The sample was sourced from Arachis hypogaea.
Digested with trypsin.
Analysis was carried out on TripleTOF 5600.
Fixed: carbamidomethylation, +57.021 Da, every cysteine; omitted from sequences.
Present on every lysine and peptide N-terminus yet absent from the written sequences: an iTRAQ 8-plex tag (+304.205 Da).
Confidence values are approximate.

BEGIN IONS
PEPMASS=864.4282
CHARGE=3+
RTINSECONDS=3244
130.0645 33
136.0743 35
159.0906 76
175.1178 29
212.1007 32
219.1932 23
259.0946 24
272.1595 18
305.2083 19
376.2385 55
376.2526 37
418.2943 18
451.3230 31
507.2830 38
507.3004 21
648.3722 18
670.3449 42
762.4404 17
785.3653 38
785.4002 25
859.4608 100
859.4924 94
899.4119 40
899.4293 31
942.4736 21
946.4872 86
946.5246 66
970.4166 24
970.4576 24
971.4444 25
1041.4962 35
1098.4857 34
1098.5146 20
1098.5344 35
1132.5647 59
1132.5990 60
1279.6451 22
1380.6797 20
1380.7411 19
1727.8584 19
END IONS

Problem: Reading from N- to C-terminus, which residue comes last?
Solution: Arginine, written R.

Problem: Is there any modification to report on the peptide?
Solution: Yes, specifically deamidation on N4.

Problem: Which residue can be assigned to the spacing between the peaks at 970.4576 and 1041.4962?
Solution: A difference of 71.0386 is observed; it matches alanine (A), residue mass 71.0371.

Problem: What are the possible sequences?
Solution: AMYN[Deamidated]GGAAGLTFWSPNVNIFR [99%]

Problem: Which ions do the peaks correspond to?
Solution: 859.4924 -> y7, 159.0906 -> Imm-W, 946.5246 -> y8, 1132.5990 -> y9, 670.3449 -> b3, 785.3653 -> b4, 507.2830 -> b2, 376.2526 -> b1, 136.0743 -> Imm-Y, 1041.4962 -> b8, 212.1007 -> internal-PN, 899.4293 -> b6, 175.1178 -> y1, 970.4576 -> b7, 1279.6451 -> y10, 1380.6797 -> y11, 1098.5146 -> b9, 648.3722 -> y5, 272.1595 -> internal-GLT, 762.4404 -> y6

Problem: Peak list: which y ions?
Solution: y1, y5, y6, y7, y8, y9, y10 and y11.

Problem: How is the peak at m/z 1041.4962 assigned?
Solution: What appears at m/z 1041.4962 is b8, namely the first 8 residues (AMYNGGAA), charge 1+.

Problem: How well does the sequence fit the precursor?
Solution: A theoretical m/z of 864.4388 puts the error at -12.2 ppm.